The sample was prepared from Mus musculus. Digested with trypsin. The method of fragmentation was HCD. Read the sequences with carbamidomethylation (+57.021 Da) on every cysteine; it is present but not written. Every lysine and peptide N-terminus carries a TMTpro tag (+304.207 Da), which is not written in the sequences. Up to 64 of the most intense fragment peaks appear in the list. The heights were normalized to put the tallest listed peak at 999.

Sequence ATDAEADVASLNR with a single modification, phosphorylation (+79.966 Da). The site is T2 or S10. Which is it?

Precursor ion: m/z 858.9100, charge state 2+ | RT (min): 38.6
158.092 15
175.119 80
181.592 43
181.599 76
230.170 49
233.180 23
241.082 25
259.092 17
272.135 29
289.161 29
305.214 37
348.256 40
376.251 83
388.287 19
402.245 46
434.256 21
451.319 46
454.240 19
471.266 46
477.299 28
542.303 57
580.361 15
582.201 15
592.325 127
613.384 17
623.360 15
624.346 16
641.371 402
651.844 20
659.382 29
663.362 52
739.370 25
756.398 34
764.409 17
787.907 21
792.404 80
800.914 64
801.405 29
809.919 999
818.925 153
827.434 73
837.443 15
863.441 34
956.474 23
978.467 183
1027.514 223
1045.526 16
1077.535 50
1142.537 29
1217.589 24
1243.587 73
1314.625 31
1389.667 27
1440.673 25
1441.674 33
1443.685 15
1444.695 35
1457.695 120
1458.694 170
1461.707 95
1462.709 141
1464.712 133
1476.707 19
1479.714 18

b3 at 592.325, b5 at 792.404 and b7 at 978.467 will fit S10 but will not fit T2. The modification is placed on S10, which gives ATDAEADVAS(+79.97)LNR.

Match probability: 0.99
Ions assigned:
* 158.092 = y1-NH3
* 175.119 = y1
* 272.135 = y2-NH3
* 289.161 = y2
* 305.214 = whole tag
* 348.256 = a1
* 376.251 = b1
* 402.245 = y3
* 471.266 = y4-H3PO4
* 477.299 = b2
* 542.303 = y5-H3PO4
* 592.325 = b3
* 641.371 = y6-H3PO4
* 663.362 = b4
* 756.398 = y7-H3PO4
* 764.409 = a5
* 792.404 = b5
* 809.919 = precursor-H3PO4++
* 827.434 = y8-H3PO4
* 863.441 = b6
* 956.474 = y9-H3PO4
* 978.467 = b7
* 1027.514 = y10-H3PO4
* 1077.535 = b8
* 1142.537 = y11-H3PO4
* 1217.589 = b10-H3PO4
* 1243.587 = y12-H3PO4